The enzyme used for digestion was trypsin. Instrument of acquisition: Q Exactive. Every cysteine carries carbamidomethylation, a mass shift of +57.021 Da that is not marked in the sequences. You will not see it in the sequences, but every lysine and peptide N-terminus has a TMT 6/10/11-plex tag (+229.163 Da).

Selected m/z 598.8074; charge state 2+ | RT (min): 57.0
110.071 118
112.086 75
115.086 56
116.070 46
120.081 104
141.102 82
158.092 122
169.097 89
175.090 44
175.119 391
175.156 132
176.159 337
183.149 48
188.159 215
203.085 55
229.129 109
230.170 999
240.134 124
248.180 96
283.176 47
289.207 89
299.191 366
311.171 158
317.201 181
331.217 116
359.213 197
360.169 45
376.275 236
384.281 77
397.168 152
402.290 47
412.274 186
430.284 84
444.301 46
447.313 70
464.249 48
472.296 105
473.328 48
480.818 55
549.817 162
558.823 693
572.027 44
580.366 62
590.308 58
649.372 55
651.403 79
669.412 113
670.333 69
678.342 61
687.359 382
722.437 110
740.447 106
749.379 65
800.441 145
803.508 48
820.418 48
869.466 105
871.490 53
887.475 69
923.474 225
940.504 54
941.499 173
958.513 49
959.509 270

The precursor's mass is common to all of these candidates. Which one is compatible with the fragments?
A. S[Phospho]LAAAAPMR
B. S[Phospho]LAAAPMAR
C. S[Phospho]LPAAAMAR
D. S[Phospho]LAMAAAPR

C, peptide S[Phospho]LPAAAMAR. Tally of matched b and y ions: 4 for A, 5 for B, 8 for C and 4 for D.

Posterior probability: 0.99
Fragment ions: imm R-NH3 112.086, y1-NH3 158.092, y1 175.119, y2-NH3 229.129, whole tag 230.170, PAA internal 240.134, PAAA internal 311.171, y3-NH3 360.169, b1 397.168, b2-H3PO4 412.274, parent-H3PO4²⁺ 549.817, b4-H3PO4 580.366, y6 590.308, b5-H3PO4 651.403, y7-NH3 670.333, b4 678.342, y7 687.359, b6-H3PO4 722.437, b5 749.379, y8 800.441, b6 820.418